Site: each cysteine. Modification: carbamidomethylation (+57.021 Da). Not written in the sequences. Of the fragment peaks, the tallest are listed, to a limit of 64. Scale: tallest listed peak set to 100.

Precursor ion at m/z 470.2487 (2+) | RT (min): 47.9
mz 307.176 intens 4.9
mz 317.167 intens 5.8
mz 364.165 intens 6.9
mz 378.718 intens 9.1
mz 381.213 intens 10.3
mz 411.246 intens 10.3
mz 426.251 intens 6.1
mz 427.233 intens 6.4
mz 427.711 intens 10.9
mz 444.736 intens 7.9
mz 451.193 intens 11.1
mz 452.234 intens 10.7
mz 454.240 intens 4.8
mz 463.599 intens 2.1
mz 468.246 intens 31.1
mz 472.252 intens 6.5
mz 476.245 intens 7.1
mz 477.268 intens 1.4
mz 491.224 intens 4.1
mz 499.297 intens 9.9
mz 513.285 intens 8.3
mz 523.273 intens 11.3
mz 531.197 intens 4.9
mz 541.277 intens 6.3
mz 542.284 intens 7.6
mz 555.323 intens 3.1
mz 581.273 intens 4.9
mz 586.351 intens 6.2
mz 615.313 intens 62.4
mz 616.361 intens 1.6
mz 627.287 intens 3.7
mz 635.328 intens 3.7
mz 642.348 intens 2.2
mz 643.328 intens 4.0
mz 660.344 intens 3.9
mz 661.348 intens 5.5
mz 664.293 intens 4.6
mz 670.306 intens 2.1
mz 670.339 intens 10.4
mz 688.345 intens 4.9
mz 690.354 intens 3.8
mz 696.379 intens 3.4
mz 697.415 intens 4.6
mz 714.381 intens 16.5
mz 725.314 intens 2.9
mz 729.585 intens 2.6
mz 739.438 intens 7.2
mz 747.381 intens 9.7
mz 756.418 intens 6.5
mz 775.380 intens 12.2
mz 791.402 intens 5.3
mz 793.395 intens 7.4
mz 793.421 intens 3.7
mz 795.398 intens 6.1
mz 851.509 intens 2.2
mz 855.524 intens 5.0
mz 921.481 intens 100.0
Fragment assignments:
y3: 381.21
y4: 468.25
y5: 615.31
y6: 714.38
b4: 472.25
b7: 793.40
y7-H2O: 793.42
b3-H2O: 307.18
b4-H2O: 454.24
b5-H2O: 541.28
b6-H2O: 688.35
b7-H2O: 775.38
Best hit: QPVFSFSK (secure)
Formula: C45H66N10O12
Calculated mass: 938.4862 Da
Precursor mass error: -3.5 ppm
Explained intensity: 32%
Precursor neutral mass: 938.483 Da

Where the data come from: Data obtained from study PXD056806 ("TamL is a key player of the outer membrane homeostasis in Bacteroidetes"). Organism(s): Flavobacterium johnsoniae. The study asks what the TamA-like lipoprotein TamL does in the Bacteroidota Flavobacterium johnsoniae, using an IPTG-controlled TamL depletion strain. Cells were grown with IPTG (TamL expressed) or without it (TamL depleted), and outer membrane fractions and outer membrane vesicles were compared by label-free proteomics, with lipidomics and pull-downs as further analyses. Cleaved with trypsin. The instrument used was timsTOF Pro.